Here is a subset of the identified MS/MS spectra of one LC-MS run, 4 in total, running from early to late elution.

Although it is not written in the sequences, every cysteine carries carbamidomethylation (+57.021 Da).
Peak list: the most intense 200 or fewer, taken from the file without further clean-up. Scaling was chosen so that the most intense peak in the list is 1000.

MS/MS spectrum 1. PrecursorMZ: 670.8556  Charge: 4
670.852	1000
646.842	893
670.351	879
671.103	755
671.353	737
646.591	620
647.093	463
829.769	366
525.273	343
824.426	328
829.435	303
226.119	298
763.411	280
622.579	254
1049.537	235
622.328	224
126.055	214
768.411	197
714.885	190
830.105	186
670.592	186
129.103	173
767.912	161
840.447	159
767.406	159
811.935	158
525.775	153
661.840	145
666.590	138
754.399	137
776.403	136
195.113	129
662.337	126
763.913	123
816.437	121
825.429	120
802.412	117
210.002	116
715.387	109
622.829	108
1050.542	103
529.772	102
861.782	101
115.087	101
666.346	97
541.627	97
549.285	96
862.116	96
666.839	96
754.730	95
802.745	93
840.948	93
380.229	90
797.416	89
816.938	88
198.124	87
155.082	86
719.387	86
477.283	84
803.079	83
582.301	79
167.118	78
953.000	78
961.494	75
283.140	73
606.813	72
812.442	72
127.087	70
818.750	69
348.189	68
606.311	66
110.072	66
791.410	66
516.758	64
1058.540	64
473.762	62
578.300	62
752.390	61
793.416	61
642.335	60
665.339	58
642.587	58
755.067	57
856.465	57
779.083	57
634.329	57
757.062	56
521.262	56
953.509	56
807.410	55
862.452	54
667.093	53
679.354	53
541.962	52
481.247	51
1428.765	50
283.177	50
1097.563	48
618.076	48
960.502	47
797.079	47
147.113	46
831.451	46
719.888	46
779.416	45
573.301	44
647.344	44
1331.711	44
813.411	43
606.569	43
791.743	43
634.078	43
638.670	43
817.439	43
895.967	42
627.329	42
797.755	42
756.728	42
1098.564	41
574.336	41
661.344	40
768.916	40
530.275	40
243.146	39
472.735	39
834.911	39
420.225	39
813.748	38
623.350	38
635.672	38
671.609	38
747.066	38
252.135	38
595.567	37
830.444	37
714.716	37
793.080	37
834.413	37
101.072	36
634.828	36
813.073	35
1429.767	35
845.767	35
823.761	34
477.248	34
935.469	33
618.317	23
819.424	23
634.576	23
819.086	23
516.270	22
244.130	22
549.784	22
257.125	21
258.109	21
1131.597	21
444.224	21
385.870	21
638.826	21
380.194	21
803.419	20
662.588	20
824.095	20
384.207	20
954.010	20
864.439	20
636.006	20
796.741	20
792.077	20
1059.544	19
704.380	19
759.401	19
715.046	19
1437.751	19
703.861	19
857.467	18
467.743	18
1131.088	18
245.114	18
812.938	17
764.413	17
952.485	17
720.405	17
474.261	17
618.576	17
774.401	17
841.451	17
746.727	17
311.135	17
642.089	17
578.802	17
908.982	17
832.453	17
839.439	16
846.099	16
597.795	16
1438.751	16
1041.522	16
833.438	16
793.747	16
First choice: PPPQGGNKPQGPPPPGKPQGPPPQGGSK (prob. 99%)
Peak labels:
  147.113 y1 +K
  348.189 y4 +GGS
  573.301 y6 +PQ
  767.406 y8 +PP
  384.207 y8^2+
  824.426 y9 +G
  952.485 y10 +Q
  1049.537 y11 +P
  525.273 y11^2+
  1331.711 y14 +PGK
  1428.765 y15 +P
  714.885 y15^2+
  763.411 y16^2+ +P
  811.935 y17^2+ +P
  541.627 y17^3+
  840.447 y18^2+ +G
  953.000 y20^2+ +PQ
  635.672 y20^3+
  1131.088 y24^2+
  754.399 y24^3+
  797.079 y25^3+ +Q
  829.435 y26^3+ +P
  622.328 y26^4+
  861.782 y27^3+ +P
  646.591 y27^4+
  195.113 b2 +PP
  420.225 b4 +PQ
  477.248 b5 +G
  776.403 b8 +GNK
  1058.540 b11 +PQG
  529.772 b11^2+
  578.300 b12^2+ +P
  752.390 b16^2+
  816.437 b17^2+ +K
  638.670 b20^3+ +PQG
  797.416 b25^3+
  129.103 y1-18
  467.743 y10-18^2+
  516.270 y11-18^2+
  516.758 y11-17^2+
  831.451 y18-18^2+
  895.967 y19-17^2+
  380.194 b8-17^2+
  1041.522 b11-17
  521.262 b11-17^2+
  618.317 b13-17^2+
  666.839 b14-17^2+
  167.118 a2
  670.852 parent^4+
  127.087 int. GP-28
  155.082 int. GP
  198.124 int. PQ-28
  226.119 int. PQ
  243.146 int. NK
  252.135 int. GPP
  283.140 int. PQG
  283.177 int. PGK
  380.229 int. PPGK
  477.283 int. PPPGK
  574.336 int. PPPPGK
  582.301 int. PQGGNK
  101.072 imm(Q)
  525.775 y11^2+ isotope
  530.275 b11^2+ isotope
  541.962 y17^3+ isotope
  578.802 b12^2+ isotope
  622.579 y26^4+ isotope
  622.829 y26^4+ 2nd isotope
  636.006 y20^3+ isotope
  646.842 y27^4+ isotope
  647.093 y27^4+ 2nd isotope
  647.344 y27^4+ 3rd isotope
  671.103 parent^4+ isotope
  671.353 parent^4+ 2nd isotope
  671.609 parent^4+ 3rd isotope
  715.387 y15^2+ isotope
  754.730 y24^3+ isotope
  755.067 y24^3+ 2nd isotope
  763.913 y16^2+ isotope
  764.413 y16^2+ 2nd isotope
  797.755 b25^3+ isotope
  812.442 y17^2+ isotope
  812.938 y17^2+ 2nd isotope
  816.938 b17^2+ isotope
  817.439 b17^2+ 2nd isotope
  825.429 y9 isotope
  829.769 y26^3+ isotope
  830.105 y26^3+ 2nd isotope
  830.444 y26^3+ 3rd isotope
  840.948 y18^2+ isotope
  841.451 y18^2+ 2nd isotope
  862.116 y27^3+ isotope
  862.452 y27^3+ 2nd isotope
  953.509 y20^2+ isotope
  954.010 y20^2+ 2nd isotope
  1050.542 y11 isotope
  1059.544 b11 isotope
  1131.597 y24^2+ isotope
  1429.767 y15 isotope

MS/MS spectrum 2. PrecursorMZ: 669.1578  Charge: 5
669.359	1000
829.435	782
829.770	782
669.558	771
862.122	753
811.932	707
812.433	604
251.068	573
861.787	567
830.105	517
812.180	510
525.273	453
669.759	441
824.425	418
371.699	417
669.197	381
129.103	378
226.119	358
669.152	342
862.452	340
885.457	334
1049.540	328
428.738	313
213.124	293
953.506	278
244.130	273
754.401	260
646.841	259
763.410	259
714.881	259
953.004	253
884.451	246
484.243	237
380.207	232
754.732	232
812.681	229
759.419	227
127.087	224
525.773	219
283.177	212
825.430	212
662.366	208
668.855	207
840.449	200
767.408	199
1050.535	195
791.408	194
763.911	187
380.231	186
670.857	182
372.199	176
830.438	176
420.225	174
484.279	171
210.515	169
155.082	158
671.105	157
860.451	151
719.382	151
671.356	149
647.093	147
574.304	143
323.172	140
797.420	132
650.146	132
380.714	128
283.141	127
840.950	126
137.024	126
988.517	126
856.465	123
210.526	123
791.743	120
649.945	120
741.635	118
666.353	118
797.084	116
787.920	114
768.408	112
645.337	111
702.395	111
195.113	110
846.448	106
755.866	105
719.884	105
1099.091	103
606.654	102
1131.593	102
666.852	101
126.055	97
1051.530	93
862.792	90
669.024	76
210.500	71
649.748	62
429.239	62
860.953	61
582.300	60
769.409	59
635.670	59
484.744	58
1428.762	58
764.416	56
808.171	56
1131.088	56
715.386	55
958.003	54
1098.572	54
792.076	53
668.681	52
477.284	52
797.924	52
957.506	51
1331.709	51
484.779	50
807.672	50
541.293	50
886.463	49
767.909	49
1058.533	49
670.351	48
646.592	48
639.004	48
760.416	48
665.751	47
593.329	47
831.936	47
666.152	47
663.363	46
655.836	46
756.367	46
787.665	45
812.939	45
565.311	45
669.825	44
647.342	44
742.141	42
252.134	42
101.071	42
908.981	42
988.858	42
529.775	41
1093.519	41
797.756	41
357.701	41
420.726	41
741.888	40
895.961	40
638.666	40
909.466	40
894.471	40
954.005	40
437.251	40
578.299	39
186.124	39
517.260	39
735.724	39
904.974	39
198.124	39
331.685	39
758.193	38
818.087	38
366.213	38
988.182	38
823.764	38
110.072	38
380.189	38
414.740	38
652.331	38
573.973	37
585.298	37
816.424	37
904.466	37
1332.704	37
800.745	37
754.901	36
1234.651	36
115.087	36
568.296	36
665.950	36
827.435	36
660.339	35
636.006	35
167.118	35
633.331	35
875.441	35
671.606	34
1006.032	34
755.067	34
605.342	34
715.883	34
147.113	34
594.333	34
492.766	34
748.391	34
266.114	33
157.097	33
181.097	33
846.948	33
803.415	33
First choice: PPGKPQGPPPQGGNKPQGPPPPGKPQGPPPQGGSK (prob. 99%)
Peak labels:
  147.113 y1 +K
  767.408 y8
  824.425 y9 +G
  1049.540 y11 +PQ
  525.273 y11^2+
  1234.651 y13 +GK
  1331.709 y14 +P
  666.353 y14^2+
  1428.762 y15 +P
  714.881 y15^2+
  763.410 y16^2+ +P
  811.932 y17^2+ +P
  840.449 y18^2+ +G
  904.466 y19^2+ +Q
  953.004 y20^2+ +P
  635.670 y20^3+
  1131.088 y24^2+
  754.401 y24^3+
  797.084 y25^3+ +Q
  829.435 y26^3+ +P
  861.787 y27^3+ +P
  988.182 y31^3+
  649.748 y34^5+ +PGK
  195.113 b2 +PP
  252.134 b3 +G
  380.231 b4 +K
  477.284 b5 +P
  605.342 b6 +Q
  662.366 b7 +G
  331.685 b7^2+
  759.419 b8 +P
  380.207 b8^2+
  856.465 b9 +P
  428.738 b9^2+
  541.293 b11^2+ +PQ
  719.382 b15^2+
  831.936 b17^2+ +PQ
  860.451 b18^2+ +G
  573.973 b18^3+
  908.981 b19^2+ +P
  957.506 b20^2+ +P
  638.666 b20^3+
  1006.032 b21^2+ +P
  129.103 y1-18
  652.331 y7-18
  803.415 y17-17^2+
  895.961 y19-17^2+
  645.337 b7-17
  323.172 b7-17^2+
  371.699 b8-17^2+
  420.225 b9-17^2+
  167.118 a2
  665.751 parent-17^5+
  669.152 parent^5+
  127.087 int. PG-28
  155.082 int. PG
  186.124 int. GK
  198.124 int. PQ-28
  226.119 int. PQ
  283.141 int. PQG
  283.177 int. PGK
  565.311 int. PGKPQG
  582.300 int. PQGGNK
  101.071 imm(Q)
  372.199 b8-17^2+ isotope
  420.726 b9-17^2+ isotope
  429.239 b9^2+ isotope
  525.773 y11^2+ isotope
  636.006 y20^3+ isotope
  639.004 b20^3+ isotope
  649.945 y34^5+ isotope
  650.146 y34^5+ 2nd isotope
  663.363 b7 isotope
  665.950 parent-17^5+ isotope
  666.152 parent-17^5+ 2nd isotope
  666.852 y14^2+ isotope
  715.386 y15^2+ isotope
  715.883 y15^2+ 2nd isotope
  719.884 b15^2+ isotope
  754.732 y24^3+ isotope
  755.067 y24^3+ 2nd isotope
  760.416 b8 isotope
  763.911 y16^2+ isotope
  764.416 y16^2+ 2nd isotope
  768.408 y8 isotope
  769.409 y8 2nd isotope
  797.420 y25^3+ isotope
  797.756 y25^3+ 2nd isotope
  812.433 y17^2+ isotope
  812.939 y17^2+ 2nd isotope
  825.430 y9 isotope
  829.770 y26^3+ isotope
  830.105 y26^3+ 2nd isotope
  830.438 y26^3+ 3rd isotope
  840.950 y18^2+ isotope
  860.953 b18^2+ isotope
  862.122 y27^3+ isotope
  862.452 y27^3+ 2nd isotope
  862.792 y27^3+ 3rd isotope
  904.974 y19^2+ isotope
  953.506 y20^2+ isotope
  954.005 y20^2+ 2nd isotope
  958.003 b20^2+ isotope
  988.517 y31^3+ isotope
  988.858 y31^3+ 2nd isotope
  1050.535 y11 isotope
  1051.530 y11 2nd isotope
  1131.593 y24^2+ isotope
  1332.704 y14 isotope

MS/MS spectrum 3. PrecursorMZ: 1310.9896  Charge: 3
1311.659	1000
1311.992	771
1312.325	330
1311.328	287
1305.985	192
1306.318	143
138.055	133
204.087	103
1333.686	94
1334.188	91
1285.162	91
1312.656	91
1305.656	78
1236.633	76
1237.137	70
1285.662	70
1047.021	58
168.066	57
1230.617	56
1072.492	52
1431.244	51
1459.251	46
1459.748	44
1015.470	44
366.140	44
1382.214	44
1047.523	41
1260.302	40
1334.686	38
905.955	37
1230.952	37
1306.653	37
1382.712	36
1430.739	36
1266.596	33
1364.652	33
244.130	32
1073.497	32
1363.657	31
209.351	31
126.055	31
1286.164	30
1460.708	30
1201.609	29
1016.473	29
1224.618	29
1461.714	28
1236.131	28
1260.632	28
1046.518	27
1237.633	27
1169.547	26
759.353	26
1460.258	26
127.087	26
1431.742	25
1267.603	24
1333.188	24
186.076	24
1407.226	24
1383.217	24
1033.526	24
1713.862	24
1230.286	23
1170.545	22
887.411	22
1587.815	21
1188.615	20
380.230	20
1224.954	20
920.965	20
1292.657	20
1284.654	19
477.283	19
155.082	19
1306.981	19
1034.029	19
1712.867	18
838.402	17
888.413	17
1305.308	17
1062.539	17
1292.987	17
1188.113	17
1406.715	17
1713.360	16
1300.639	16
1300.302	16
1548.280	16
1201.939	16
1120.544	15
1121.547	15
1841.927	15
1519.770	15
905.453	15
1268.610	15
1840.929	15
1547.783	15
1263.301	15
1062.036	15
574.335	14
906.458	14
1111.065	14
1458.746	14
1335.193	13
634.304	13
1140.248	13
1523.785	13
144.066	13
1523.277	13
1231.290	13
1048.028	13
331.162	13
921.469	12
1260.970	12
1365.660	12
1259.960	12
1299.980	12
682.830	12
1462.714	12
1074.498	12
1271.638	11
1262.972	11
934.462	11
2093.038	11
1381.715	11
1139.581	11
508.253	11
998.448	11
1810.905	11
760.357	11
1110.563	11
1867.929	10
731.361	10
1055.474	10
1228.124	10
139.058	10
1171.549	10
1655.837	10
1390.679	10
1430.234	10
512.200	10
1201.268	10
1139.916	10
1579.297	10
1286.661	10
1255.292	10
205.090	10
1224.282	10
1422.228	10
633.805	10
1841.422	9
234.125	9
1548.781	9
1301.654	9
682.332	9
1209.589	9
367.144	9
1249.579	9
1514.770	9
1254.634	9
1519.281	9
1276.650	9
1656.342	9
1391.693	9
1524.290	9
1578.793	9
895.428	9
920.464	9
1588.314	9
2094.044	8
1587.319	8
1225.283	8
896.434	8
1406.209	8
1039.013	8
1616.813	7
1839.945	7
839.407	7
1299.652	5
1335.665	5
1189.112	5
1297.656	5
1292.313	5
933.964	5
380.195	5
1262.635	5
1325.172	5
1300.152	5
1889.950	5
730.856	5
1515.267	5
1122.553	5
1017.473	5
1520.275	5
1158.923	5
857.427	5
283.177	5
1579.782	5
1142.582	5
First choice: GPPQQGGHQQGPPPPPPGKPQGPPPQGGRPQGPPQGQSPQ (prob. 99%)
Peak labels:
  244.130 y2 +PQ
  331.162 y3 +S
  838.402 y8
  895.428 y9 +G
  1120.544 y11 +PQ
  1276.650 y12 +R
  1390.679 y14 +GG
  1712.867 y17 +PPQ
  905.453 y18^2+ +P
  933.964 y19^2+ +G
  1046.518 y21^2+ +PQ
  1110.563 y22^2+ +K
  1236.131 y25^2+ +PPG
  1284.654 y26^2+ +P
  1333.188 y27^2+ +P
  1381.715 y28^2+ +P
  1430.234 y29^2+ +P
  1458.746 y30^2+ +G
  155.082 b2 +GP
  380.195 b4 +PQ
  508.253 b5 +Q
  759.353 b8 +GGH
  887.411 b9 +Q
  1015.470 b10 +Q
  1072.492 b11 +G
  1169.547 b12 +P
  1266.596 b13 +P
  633.805 b13^2+
  1363.657 b14 +P
  682.332 b14^2+
  1460.708 b15 +P
  730.856 b15^2+
  1839.945 b19
  920.464 b19^2+
  1299.652 b27^2+
  1406.209 b29^2+ +GR
  234.125 b3-18
  998.448 b10-17
  1055.474 b11-17
  1249.579 b13-17
  1262.635 b26-17^2+
  1587.319 b33-17^2+
  127.087 a2
  731.361 a8
  1335.665 a14
  1305.308 parent-17^3+
  283.177 int. PGK
  380.230 int. PPGK
  477.283 int. PPPGK
  574.335 int. PPPPGK
  634.304 b13^2+ isotope
  682.830 b14^2+ isotope
  760.357 b8 isotope
  839.407 y8 isotope
  888.413 b9 isotope
  896.434 y9 isotope
  934.462 y19^2+ isotope
  1016.473 b10 isotope
  1017.473 b10 2nd isotope
  1047.021 y21^2+ isotope
  1047.523 y21^2+ 2nd isotope
  1048.028 y21^2+ 3rd isotope
  1073.497 b11 isotope
  1074.498 b11 2nd isotope
  1111.065 y22^2+ isotope
  1121.547 y11 isotope
  1122.553 y11 2nd isotope
  1170.545 b12 isotope
  1171.549 b12 2nd isotope
  1236.633 y25^2+ isotope
  1237.137 y25^2+ 2nd isotope
  1237.633 y25^2+ 3rd isotope
  1267.603 b13 isotope
  1268.610 b13 2nd isotope
  1300.152 b27^2+ isotope
  1364.652 b14 isotope
  1365.660 b14 2nd isotope
  1391.693 y14 isotope
  1406.715 b29^2+ isotope
  1407.226 b29^2+ 2nd isotope
  1459.251 y30^2+ isotope
  1459.748 y30^2+ 2nd isotope
  1460.258 y30^2+ 3rd isotope
  1461.714 b15 isotope
  1462.714 b15 2nd isotope
  1587.815 b33-17^2+ isotope
  1588.314 b33-17^2+ 2nd isotope
  1713.862 y17 isotope

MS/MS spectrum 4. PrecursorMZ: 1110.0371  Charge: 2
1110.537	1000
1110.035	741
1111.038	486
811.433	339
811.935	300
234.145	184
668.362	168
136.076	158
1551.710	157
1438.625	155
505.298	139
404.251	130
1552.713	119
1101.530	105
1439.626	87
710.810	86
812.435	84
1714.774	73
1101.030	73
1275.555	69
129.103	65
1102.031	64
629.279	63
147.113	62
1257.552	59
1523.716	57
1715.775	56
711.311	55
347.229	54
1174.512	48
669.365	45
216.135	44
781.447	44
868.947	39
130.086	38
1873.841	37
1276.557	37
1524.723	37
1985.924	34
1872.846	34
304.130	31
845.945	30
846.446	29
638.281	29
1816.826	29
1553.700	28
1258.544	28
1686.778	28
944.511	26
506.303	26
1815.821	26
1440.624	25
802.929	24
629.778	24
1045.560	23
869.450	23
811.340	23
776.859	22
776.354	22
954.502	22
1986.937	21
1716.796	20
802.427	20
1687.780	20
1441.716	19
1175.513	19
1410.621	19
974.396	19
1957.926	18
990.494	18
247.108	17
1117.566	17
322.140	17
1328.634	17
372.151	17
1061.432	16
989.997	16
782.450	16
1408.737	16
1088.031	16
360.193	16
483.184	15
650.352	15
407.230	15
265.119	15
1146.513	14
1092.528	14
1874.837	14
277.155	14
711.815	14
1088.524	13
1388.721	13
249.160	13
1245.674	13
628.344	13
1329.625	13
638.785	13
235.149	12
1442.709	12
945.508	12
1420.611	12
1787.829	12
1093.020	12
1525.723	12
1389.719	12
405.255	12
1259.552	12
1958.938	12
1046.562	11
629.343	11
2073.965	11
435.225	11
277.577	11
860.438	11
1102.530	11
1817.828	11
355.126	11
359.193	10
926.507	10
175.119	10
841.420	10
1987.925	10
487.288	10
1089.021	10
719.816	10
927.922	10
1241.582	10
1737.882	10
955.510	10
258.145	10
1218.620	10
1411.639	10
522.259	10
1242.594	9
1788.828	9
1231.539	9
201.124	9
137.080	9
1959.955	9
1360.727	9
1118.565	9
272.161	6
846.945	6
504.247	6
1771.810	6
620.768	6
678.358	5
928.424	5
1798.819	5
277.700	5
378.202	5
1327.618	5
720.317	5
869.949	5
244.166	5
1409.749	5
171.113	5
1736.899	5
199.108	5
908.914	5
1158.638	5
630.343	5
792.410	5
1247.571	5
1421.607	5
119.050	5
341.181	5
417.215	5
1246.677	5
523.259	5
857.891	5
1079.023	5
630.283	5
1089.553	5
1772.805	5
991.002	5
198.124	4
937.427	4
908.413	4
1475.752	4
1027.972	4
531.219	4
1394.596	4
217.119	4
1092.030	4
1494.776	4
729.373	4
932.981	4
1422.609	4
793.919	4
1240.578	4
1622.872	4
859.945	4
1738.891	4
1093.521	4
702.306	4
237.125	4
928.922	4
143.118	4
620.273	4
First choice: (pyro)-QENQDGRYSLTYIYTGLSK (prob. 99%)
Peak labels:
  147.113 y1 +K
  234.145 y2 +S
  347.229 y3 +L
  404.251 y4 +G
  505.298 y5 +T
  668.362 y6 +Y
  781.447 y7 +I
  944.511 y8 +Y
  1045.560 y9 +T
  1158.638 y10 +L
  1245.674 y11 +S
  1408.737 y12 +Y
  811.433 y14^2+ +GR
  1736.899 y15 +D
  868.947 y15^2+
  932.981 y16^2+ +Q
  989.997 y17^2+ +N
  355.126 b3 +(pyro)-QEN
  483.184 b4 +Q
  811.340 b7 +DGR
  974.396 b8 +Y
  1061.432 b9 +S
  531.219 b9^2+
  1174.512 b10 +L
  1275.555 b11 +T
  638.281 b11^2+
  1438.625 b12 +Y
  719.816 b12^2+
  1551.710 b13 +I
  776.354 b13^2+
  1714.774 b14 +Y
  857.891 b14^2+
  1815.821 b15 +T
  908.413 b15^2+
  1872.846 b16 +G
  1985.924 b17 +L
  129.103 y1-18
  130.086 y1-17
  216.135 y2-18
  217.119 y2-17
  487.288 y5-18
  650.352 y6-18
  926.507 y8-18
  802.427 y14-18^2+
  859.945 y15-18^2+
  860.438 y15-17^2+
  1257.552 b11-18
  629.279 b11-18^2+
  1420.611 b12-18
  710.810 b12-18^2+
  927.922 b16-18^2+
  1027.972 b18-18^2+
  1146.513 a10
  1247.571 a11
  1523.716 a13
  1686.778 a14
  1787.829 a15
  1957.926 a17
  1101.030 parent-18^2+
  1110.035 parent^2+
  143.118 int. GL-28
  171.113 int. GL
  201.124 int. SL
  237.125 int. TY-28
  247.108 int. TY-18
  249.160 int. YI-28
  258.145 int. GLS
  265.119 int. TY
  272.161 int. TGL
  277.155 int. YI
  304.130 int. YTG-18
  322.140 int. YTG
  359.193 int. TGLS
  360.193 int. LTY-18
  372.151 int. ENQ
  378.202 int. LTY
  435.225 int. IYTG
  136.076 imm(Y)
  137.080 imm(Y) isotope
  235.149 y2 isotope
  405.255 y4 isotope
  506.303 y5 isotope
  629.778 b11-18^2+ isotope
  630.283 b11-18^2+ 2nd isotope
  638.785 b11^2+ isotope
  669.365 y6 isotope
  711.311 b12-18^2+ isotope
  711.815 b12-18^2+ 2nd isotope
  720.317 b12^2+ isotope
  776.859 b13^2+ isotope
  782.450 y7 isotope
  802.929 y14-18^2+ isotope
  811.935 y14^2+ isotope
  812.435 y14^2+ 2nd isotope
  869.450 y15^2+ isotope
  869.949 y15^2+ 2nd isotope
  908.914 b15^2+ isotope
  928.424 b16-18^2+ isotope
  928.922 b16-18^2+ 2nd isotope
  945.508 y8 isotope
  990.494 y17^2+ isotope
  991.002 y17^2+ 2nd isotope
  1046.562 y9 isotope
  1101.530 parent-18^2+ isotope
  1102.031 parent-18^2+ 2nd isotope
  1102.530 parent-18^2+ 3rd isotope
  1110.537 parent^2+ isotope
  1111.038 parent^2+ 2nd isotope
  1175.513 b10 isotope
  1246.677 y11 isotope
  1258.544 b11-18 isotope
  1259.552 b11-18 2nd isotope
  1276.557 b11 isotope
  1409.749 y12 isotope
  1421.607 b12-18 isotope
  1422.609 b12-18 2nd isotope
  1439.626 b12 isotope
  1440.624 b12 2nd isotope
  1524.723 a13 isotope
  1525.723 a13 2nd isotope
  1552.713 b13 isotope
  1687.780 a14 isotope
  1715.775 b14 isotope
  1788.828 a15 isotope
  1816.826 b15 isotope
  1817.828 b15 2nd isotope
  1873.841 b16 isotope
  1874.837 b16 2nd isotope
  1958.938 a17 isotope
  1959.955 a17 2nd isotope
  1986.937 b17 isotope
  1987.925 b17 2nd isotope

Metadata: In terms of species, the sample is from Homo sapiens. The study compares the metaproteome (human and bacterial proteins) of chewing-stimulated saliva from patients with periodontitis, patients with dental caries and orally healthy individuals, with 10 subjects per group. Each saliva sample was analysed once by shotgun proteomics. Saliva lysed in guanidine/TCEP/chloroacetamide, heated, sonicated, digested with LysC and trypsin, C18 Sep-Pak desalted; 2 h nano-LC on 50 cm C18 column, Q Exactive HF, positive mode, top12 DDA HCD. Sample details: material: stimulated saliva; extract: LysC and trypsin digest; method: nano-LC C18 reversed phase, Q Exactive HF, top12 DDA HCD. The fragmentation method was HCD.